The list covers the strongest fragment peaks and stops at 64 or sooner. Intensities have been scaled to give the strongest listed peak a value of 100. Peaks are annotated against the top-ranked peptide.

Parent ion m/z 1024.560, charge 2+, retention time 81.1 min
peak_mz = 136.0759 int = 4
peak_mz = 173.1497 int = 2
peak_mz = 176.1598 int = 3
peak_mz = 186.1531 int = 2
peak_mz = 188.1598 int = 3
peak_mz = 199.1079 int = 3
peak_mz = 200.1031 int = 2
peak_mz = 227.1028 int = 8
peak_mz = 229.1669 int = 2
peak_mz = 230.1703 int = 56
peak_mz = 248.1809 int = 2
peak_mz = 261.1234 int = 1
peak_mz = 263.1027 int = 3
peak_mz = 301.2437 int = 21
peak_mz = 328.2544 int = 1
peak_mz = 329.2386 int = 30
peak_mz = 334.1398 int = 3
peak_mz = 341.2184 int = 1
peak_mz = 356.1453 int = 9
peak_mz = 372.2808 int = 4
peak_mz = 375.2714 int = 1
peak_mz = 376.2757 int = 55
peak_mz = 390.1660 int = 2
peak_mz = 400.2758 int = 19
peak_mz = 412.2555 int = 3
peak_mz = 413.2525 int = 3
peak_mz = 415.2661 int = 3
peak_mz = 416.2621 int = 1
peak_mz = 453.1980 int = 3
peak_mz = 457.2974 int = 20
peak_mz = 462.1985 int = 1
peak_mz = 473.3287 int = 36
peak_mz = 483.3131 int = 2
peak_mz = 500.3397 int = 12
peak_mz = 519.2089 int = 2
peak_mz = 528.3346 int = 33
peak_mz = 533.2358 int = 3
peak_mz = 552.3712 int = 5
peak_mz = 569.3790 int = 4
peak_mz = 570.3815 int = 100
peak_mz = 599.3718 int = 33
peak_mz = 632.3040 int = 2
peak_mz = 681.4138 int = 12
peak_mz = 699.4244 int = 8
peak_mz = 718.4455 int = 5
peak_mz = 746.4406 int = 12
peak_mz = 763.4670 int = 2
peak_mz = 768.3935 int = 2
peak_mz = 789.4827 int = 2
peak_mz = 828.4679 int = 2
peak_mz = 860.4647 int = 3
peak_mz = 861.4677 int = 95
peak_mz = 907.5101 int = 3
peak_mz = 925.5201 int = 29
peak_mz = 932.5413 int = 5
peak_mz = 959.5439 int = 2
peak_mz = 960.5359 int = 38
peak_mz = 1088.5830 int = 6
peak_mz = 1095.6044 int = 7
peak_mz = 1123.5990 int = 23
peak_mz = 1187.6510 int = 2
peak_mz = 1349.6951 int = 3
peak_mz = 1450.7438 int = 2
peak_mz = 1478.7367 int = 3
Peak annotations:
570.3815 → y3
861.4677 → b7
230.1703 → intact tag
376.2757 → y1
960.5359 → b8
473.3287 → y2
599.3718 → b5
528.3346 → b4
329.2386 → b1
925.5201 → y6
1123.5990 → b9
301.2437 → a1
457.2974 → b3
400.2758 → b2
500.3397 → a4
746.4406 → b6
681.4138 → y4-H2O
356.1453 → internal PEE
227.1028 → internal PE
699.4244 → y4
1095.6044 → a9
1088.5830 → y7
552.3712 → y3-H2O
932.5413 → a8
718.4455 → a6
372.2808 → a2
136.0759 → Y immonium
199.1079 → internal PE-CO
1478.7367 → b12
334.1398 → internal AFD
907.5101 → y6-H2O
1349.6951 → b11
453.1980 → internal PEEP
263.1027 → internal FD
519.2089 → internal YPEE
828.4679 → y5
390.1660 → internal YPE
1187.6510 → y8
200.1031 → internal AGA
1450.7438 → a12
261.1234 → internal YP
Suggested sequence: (+229.16)-VAGAAFDVYPEEPPK(+229.16) [almost certain, 99%]
Chemical formula: C90[13C]8H148N18[15N]2O27
Explained intensity: 93%
Source protein: GH03305p (Phgdh, Q9VKI8)
Residues: 254-268
Order not fixed by the main ion series: none

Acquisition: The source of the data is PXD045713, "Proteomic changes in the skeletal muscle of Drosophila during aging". Sample source (organism): Drosophila melanogaster. Sample conditions: run type: fraction series; strain: w1118; material: thorax (skeletal muscle), male; mixed conditions: age 1 week and 8 weeks; fraction: 15. The enzyme used for digestion was trypsin. Instrument and fragmentation method: Orbitrap Fusion, HCD.